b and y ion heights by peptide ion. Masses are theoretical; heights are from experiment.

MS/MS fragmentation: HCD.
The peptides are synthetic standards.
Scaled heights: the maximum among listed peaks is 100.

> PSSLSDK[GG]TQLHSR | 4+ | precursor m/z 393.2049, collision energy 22
'741.400','7' = y6
'649.844','12' = y10++
'640.353','10' = y5
'593.302','47' = y9++
'587.267','23' = b6
'549.786','40' = y8++
'512.294','23' = y4
'492.273','33' = y7++
'491.587','29' = y12+++
'472.240','11' = b5
'462.576','12' = y11+++
'433.565','10' = y10+++
'415.206','6' = b7++
'399.210','36' = y3
'395.871','17' = y9+++
'385.208','33' = b4
'371.204','100' = y6++
'366.860','29' = y8+++
'328.518','22' = y7+++
'320.680','6' = y5++
'272.124','18' = b3
'262.151','22' = y2
'256.651','7' = y4++
'200.109','8' = y3++
'185.092','12' = b2

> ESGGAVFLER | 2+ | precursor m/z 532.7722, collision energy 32
'935.495','10' = y9
'848.462','35' = y8
'791.441','17' = y7
'734.420','15' = y6
'663.382','56' = y5
'564.314','100' = y4
'417.246','25' = y3
'402.162','3' = b5
'332.195','1' = y5++
'304.162','10' = y2
'217.082','4' = b2
'175.119','21' = y1

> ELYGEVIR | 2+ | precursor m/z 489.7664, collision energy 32
'849.483','3' = y7
'736.399','81' = y6
'573.336','100' = y5
'516.314','18' = y4
'387.271','23' = y3
'368.703','6' = y6++
'288.203','11' = y2
'243.134','11' = b2
'175.119','14' = y1

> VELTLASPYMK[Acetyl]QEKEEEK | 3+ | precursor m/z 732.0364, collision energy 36
'1480.699','26' = y11
'1220.583','30' = y9
'1089.542','30' = y8
'919.437','11' = y7
'819.888','7' = y13++
'791.378','11' = y6
'784.369','24' = y12++
'740.853','68' = y11++
'692.327','7' = y10++
'662.336','12' = y5
'610.795','10' = y9++
'534.241','8' = y4
'443.250','7' = b4
'342.202','10' = b3
'229.118','100' = b2
'147.113','27' = y1

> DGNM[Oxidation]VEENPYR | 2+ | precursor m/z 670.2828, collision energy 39
'906.432','56' = y7
'807.363','100' = y6
'678.321','62' = y5
'549.278','52' = y4
'435.235','64' = y3
'434.134','23' = b4
'338.182','8' = y2
'287.099','64' = b3
'175.119','53' = y1
'173.056','21' = b2

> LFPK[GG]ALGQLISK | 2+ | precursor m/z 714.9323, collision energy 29
'1168.705','10' = y10
'1071.652','1' = y9
'829.514','4' = y8
'758.477','2' = y7
'658.390','4' = y11++
'645.393','2' = y6
'584.856','100' = y10++
'347.229','1' = y3
'261.160','3' = b2
'234.145','4' = y2
'147.113','1' = y1

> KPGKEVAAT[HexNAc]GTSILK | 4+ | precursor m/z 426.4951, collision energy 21
'781.457','17' = b8
'710.420','24' = b7
'639.382','21' = b6
'618.382','100' = y6
'561.361','11' = y5
'460.313','9' = y4
'391.232','86' = b8++
'355.713','68' = b7++
'320.195','22' = b6++
'260.197','17' = y2
'226.155','9' = b2
'147.113','28' = y1

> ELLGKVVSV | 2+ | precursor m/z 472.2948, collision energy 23
'826.503','9' = b8
'814.540','2' = y8
'739.471','19' = b7
'701.456','96' = y7
'640.403','5' = b6
'588.372','100' = y6
'541.334','1' = b5
'531.350','8' = y5
'407.773','3' = y8++
'403.255','2' = y4
'356.218','5' = b3
'351.231','43' = y7++
'304.187','5' = y3
'243.134','45' = b2
'205.118','95' = y2
'118.086','30' = y1

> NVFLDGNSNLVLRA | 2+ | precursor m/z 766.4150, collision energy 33
'1318.711','60' = y12
'1171.643','66' = y11
'1058.559','100' = y10
'943.532','64' = y9
'886.510','11' = y8
'772.468','18' = y7
'685.436','11' = y6
'571.393','9' = y5
'458.309','12' = y4
'361.187','60' = b3
'359.240','15' = y3
'246.156','11' = y2
'214.119','68' = b2